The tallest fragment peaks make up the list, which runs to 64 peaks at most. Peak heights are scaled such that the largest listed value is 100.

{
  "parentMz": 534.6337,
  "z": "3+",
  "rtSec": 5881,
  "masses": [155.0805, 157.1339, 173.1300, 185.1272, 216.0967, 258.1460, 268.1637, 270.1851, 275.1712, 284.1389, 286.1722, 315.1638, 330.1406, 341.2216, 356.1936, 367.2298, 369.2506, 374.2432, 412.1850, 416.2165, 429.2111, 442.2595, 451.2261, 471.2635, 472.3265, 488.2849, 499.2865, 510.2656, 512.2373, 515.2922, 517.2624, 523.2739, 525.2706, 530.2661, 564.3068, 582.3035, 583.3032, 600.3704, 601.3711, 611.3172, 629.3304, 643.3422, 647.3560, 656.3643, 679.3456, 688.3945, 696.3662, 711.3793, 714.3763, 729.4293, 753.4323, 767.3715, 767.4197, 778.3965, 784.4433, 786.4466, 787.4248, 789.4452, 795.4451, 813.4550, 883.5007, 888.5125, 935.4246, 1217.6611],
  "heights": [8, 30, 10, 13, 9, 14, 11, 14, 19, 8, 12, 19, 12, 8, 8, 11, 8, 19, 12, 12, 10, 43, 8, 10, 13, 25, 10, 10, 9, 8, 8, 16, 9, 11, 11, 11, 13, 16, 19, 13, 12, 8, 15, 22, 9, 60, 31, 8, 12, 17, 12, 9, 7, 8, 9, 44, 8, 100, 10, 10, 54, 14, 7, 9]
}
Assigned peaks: {"789.45": "y7", "688.39": "y6", "696.37": "b7-H2O", "157.13": "a2", "488.28": "y4", "601.37": "y5", "275.17": "y2", "374.24": "y3", "315.16": "internal TVN", "258.15": "y2-NH3", "888.51": "y8", "583.30": "b6-NH3", "185.13": "b2", "330.14": "internal NTN", "286.17": "b3", "416.22": "internal TVNT", "714.38": "b7", "367.23": "b4-H2O", "268.16": "b3-H2O", "499.29": "b5", "813.46": "b8", "795.45": "b8-H2O", "471.26": "y4-NH3", "429.21": "internal VNTN", "216.10": "internal NT", "1217.66": "y11"}
Candidate sequences: {"ALTVNTNVTSLNVQK": "confident, 99%"}
PTMs: none
Chemical formula: C68H120N20O24
Calculated mass: 1600.8784 Da
Precursor error: +0.5 ppm
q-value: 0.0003
Observed mass: 1600.879 Da
Residues the ladder does not order: A1-L2, T6-N7, Q14-K15

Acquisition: Sample details: organism: marine sediment microbial community; material: marine sediment proteome. Protease: trypsin. MS instrument: TripleTOF 5600.